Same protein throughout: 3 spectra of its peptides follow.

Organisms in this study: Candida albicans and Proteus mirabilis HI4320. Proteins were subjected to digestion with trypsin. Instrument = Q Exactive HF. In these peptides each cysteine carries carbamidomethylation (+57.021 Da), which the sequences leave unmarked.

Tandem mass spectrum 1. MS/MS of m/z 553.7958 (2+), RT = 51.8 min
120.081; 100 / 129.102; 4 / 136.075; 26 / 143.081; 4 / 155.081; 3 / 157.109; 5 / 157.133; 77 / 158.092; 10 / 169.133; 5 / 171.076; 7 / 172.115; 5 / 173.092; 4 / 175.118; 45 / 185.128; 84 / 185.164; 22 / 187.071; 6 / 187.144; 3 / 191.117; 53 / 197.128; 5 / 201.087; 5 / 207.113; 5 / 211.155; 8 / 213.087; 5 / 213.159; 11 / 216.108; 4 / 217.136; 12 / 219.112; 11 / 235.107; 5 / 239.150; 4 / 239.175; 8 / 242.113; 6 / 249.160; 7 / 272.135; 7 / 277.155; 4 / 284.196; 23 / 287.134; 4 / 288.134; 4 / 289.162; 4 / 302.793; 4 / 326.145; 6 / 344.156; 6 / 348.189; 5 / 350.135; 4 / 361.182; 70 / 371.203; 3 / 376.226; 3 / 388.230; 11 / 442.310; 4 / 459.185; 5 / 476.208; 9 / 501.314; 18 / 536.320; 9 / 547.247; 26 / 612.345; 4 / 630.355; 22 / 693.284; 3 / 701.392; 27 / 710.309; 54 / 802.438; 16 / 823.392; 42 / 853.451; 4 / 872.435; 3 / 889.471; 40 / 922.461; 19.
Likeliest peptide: ALVLYADGER
P(correct): 99%
Not ruled out: none
Fragment annotation: [(136.075, "imm(Y)"), (157.109, "y1-H2O"), (157.133, "a2"), (158.092, "y1-NH3"), (175.118, "y1"), (185.128, "b2"), (185.164, "internal-LV-CO"), (187.071, "internal-AD"), (207.113, "internal-YA-CO"), (213.159, "internal-LV"), (235.107, "internal-YA"), (249.160, "internal-LY-CO"), (277.155, "internal-LY"), (284.196, "b3"), (287.134, "y2-NH3"), (344.156, "y3-NH3"), (348.189, "internal-LYA"), (350.135, "internal-YAD"), (361.182, "y3"), (459.185, "y4-NH3"), (476.208, "y4"), (547.247, "y5"), (693.284, "y6-NH3"), (710.309, "y6"), (823.392, "y7"), (922.461, "y8")]

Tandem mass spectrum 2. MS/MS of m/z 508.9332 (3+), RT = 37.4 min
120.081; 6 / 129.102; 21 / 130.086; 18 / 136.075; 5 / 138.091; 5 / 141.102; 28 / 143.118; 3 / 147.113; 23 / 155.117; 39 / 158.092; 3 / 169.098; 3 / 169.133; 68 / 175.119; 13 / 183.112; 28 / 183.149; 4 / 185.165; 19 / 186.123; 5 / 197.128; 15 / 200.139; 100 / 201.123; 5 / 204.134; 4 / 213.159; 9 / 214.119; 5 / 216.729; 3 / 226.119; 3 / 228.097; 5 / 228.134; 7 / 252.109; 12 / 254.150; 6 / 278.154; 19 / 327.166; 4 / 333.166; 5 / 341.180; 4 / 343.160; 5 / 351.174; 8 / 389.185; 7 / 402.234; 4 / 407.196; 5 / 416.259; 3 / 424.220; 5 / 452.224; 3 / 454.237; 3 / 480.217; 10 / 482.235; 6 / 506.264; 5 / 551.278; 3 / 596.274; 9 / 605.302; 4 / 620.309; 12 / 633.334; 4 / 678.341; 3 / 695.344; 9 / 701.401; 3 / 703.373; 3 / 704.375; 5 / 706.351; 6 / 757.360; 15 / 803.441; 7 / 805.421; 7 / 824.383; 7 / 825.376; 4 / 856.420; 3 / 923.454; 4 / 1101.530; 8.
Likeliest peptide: NIPVGSTVHNVEMK
P(correct): 99%
Not ruled out: none
Fragment annotation: [(129.102, "y1-H2O"), (130.086, "y1-NH3"), (147.113, "y1"), (200.139, "a2"), (228.134, "b2"), (254.150, "internal-PVG"), (278.154, "y2"), (341.180, "internal-PVGS"), (343.160, "internal-NVE"), (351.174, "internal-VHN"), (389.185, "y3-H2O"), (407.196, "y3"), (452.224, "internal-TVHN"), (480.217, "internal-HNVE"), (506.264, "y4"), (551.278, "y10^2+"), (620.309, "y5"), (757.360, "y6"), (856.420, "y7"), (1101.530, "y10")]

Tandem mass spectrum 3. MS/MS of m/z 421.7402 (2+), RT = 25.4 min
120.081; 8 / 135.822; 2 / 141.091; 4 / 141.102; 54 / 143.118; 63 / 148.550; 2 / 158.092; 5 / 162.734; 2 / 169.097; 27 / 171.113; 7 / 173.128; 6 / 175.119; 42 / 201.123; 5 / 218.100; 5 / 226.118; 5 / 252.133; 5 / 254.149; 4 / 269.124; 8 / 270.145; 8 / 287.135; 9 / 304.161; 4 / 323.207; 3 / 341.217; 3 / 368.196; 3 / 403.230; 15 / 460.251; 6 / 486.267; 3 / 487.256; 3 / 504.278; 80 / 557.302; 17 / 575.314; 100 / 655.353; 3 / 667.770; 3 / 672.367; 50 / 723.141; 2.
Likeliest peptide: GIPATVER
P(correct): 99%
Not ruled out: none
Fragment annotation: [(141.102, "internal-PA-CO"), (143.118, "a2"), (158.092, "y1-NH3"), (169.097, "internal-PA"), (171.113, "b2"), (173.128, "internal-TV-CO"), (175.119, "y1"), (201.123, "internal-TV"), (252.133, "internal-PAT-H2O"), (270.145, "internal-PAT"), (287.135, "y2-NH3"), (304.161, "y2"), (403.230, "y3"), (486.267, "y4-H2O"), (487.256, "y4-NH3"), (504.278, "y4"), (557.302, "y5-H2O"), (575.314, "y5"), (672.367, "y6")]

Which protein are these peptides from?
Large ribosomal subunit protein uL2 (rplB, B4F1I7, Proteus mirabilis).

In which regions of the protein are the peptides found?
GIPATVER (73-80), ALVLYADGER (92-101), NIPVGSTVHNVEMK (134-147).

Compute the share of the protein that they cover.
Together they cover 32 out of 274 residues (12%).